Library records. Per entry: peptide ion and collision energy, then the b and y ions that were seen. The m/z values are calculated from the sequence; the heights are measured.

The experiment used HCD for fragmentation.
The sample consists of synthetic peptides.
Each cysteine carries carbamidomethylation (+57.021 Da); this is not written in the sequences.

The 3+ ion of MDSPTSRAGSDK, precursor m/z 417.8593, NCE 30
(147.113) 15 y1
(175.090) 2 y3^2
(247.075) 21 b2
(262.140) 6 y2
(334.107) 3 b3
(360.685) 1 y7^2
(406.193) 4 y4
(411.209) 11 y8^2
(459.736) 100 y9^2
(477.230) 9 y5
(503.252) 68 y10^2
(560.765) 40 y11^2
(633.331) 3 y6
(720.363) 11 y7
(821.411) 24 y8
(918.464) 18 y9

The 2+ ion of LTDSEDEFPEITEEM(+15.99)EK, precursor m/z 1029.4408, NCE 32
(147.113) 2 y1
(215.139) 15 b2
(276.155) 3 y2
(330.166) 10 b3
(417.198) 6 b4
(423.191) 16 y3
(546.241) 6 b5
(552.233) 18 y4
(561.255) 4 y9^2
(634.789) 1 y10^2
(661.268) 9 b6
(681.276) 16 y5
(699.311) 10 y11^2
(782.324) 37 y6
(790.310) 9 b7
(895.408) 12 y7
(937.379) 5 b8
(1024.450) 6 y8
(1034.431) 1 b9
(1121.503) 100 y9
(1163.474) 1 b10
(1268.572) 23 y10
(1276.558) 1 b11
(1397.614) 6 y11
(1512.641) 8 y12
(1641.684) 2 y13
(1728.716) 2 y14
(1843.743) 2 y15

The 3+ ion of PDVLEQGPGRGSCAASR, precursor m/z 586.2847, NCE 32
(175.119) 14 y1
(213.087) 100 b2
(312.155) 56 b3
(425.239) 10 b4
(509.746) 7 y10^2
(538.257) 44 y11^2
(554.282) 6 b5
(602.286) 53 y12^2
(651.288) 6 y6
(666.807) 59 y13^2
(682.341) 9 b6
(708.309) 12 y7
(723.349) 82 y14^2
(772.884) 68 y15^2
(830.397) 75 y16^2

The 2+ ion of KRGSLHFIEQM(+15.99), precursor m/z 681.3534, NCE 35
(166.053) 100 y1
(285.203) 3 b2
(294.112) 19 y2
(340.204) 48 b6^2
(413.738) 95 b7^2
(423.154) 4 y3
(429.257) 2 b4
(470.280) 35 b8^2
(534.801) 37 b9^2
(536.238) 3 y4
(598.830) 22 b10^2
(679.400) 45 b6
(820.366) 3 y6
(826.468) 31 b7
(939.552) 23 b8
(1068.595) 21 b9
(1196.653) 4 b10

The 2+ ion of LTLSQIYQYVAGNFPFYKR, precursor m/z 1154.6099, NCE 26
(175.119) 71 y1
(215.139) 14 b2
(303.214) 11 y2
(543.314) 30 b5
(613.346) 9 y4
(656.398) 22 b6
(710.398) 58 y5
(857.467) 20 y6
(947.520) 23 b8
(971.510) 20 y7
(1028.531) 49 y8
(1099.568) 100 y9
(1110.583) 19 b9
(1198.637) 37 y10
(1361.700) 32 y11
(1489.759) 12 y12
(1652.822) 13 y13

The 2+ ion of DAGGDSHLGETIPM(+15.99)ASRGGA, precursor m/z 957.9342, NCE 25
(187.071) 1 b2
(360.199) 4 y4
(416.141) 1 b5
(447.231) 7 y5
(503.173) 2 b6
(518.268) 5 y6
(640.232) 28 b7
(665.304) 2 y7
(706.851) 15 y14^2
(750.367) 38 y15^2
(753.316) 46 b8
(762.356) 100 y8
(807.881) 3 y16^2
(810.338) 8 b9
(836.391) 6 y17^2
(856.389) 12 b17^2
(864.902) 18 y18^2
(875.440) 10 y9
(884.900) 3 b18^2
(900.421) 43 y19^2
(913.410) 7 b19^2
(939.380) 18 b10
(976.488) 17 y10
(1040.428) 12 b11
(1105.531) 7 y11
(1153.512) 38 b12
(1162.552) 42 y12
(1275.636) 13 y13